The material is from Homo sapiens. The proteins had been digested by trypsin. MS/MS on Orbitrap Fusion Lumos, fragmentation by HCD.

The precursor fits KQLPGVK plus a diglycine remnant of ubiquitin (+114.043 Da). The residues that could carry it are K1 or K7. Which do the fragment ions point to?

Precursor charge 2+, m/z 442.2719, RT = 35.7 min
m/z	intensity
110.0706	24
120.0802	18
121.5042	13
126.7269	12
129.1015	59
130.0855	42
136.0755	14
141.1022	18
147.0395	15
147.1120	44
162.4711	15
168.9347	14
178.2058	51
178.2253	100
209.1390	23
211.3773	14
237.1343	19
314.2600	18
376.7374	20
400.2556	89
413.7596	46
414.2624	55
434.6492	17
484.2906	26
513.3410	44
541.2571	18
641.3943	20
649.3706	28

The site that agrees with y1 at 147.1120, y4 at 400.2556 and y5 at 513.3410 is K1 and not K7. Site assignment: K1 (K(gg)QLPGVK).

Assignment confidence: 98%
What each peak is: 400.26 is y4, 129.10 is y1-H2O, 147.11 is y1, 513.34 is y5, 130.09 is y1-NH3, 484.29 is b3, 641.39 is y6